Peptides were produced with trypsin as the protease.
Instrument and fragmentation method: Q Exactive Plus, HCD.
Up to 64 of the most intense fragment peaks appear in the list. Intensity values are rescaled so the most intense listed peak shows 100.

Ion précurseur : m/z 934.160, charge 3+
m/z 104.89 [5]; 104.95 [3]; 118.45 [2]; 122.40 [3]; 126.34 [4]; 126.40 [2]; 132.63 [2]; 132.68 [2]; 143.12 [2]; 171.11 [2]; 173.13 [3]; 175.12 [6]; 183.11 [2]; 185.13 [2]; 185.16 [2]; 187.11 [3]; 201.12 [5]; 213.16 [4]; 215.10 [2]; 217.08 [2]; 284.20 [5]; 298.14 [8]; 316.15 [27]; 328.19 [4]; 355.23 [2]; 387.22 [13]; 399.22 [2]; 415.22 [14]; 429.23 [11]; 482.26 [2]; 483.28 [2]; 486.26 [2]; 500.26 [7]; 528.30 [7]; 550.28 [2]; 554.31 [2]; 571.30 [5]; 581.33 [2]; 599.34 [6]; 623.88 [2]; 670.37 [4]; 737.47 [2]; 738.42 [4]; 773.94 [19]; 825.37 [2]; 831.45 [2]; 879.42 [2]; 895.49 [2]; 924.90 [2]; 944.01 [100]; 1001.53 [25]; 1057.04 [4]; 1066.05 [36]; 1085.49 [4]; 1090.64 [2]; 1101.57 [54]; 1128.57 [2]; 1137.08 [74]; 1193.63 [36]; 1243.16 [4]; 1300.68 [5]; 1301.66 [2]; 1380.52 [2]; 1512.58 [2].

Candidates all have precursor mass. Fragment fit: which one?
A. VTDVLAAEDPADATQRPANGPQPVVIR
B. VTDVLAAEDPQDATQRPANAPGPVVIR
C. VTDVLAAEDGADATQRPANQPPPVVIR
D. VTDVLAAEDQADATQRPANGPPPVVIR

VTDVLAAEDPQDATQRPANAPGPVVIR, listed as B. Ion types: b and y; matched: 16 for A, 22 for B, 16 for C and 15 for D.

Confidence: 99%
Assigned peaks:
y18++	944.01
y22++	1137.08
y21++	1101.57
y20++	1066.05
y23++	1193.63
b3	316.15
y19++	1001.53
y15++	773.94
b4	415.22
a4	387.22
int(TDVL)	429.23
b3-H2O	298.14
b5	528.30
b6	599.34
y1	175.12
y25++	1300.68
int(VLA)	284.20
b2	201.12
y14++	738.42
int(DVL)	328.19
y20-H2O++	1057.04
b7	670.37
y24++	1243.16
int(VL)	213.16
int(DV-CO)	187.11
a2	173.13
int(VLAA)	355.23
y22-NH3++	1128.57
y7	737.47
int(DV)	215.10
b6-H2O	581.33
y11	1090.64
y12++	623.88
y16++	831.45
int(LA)	185.13
b2-H2O	183.11
int(VL-CO)	185.16
int(DVLA)	399.22
y17++	895.49
int(TD)	217.08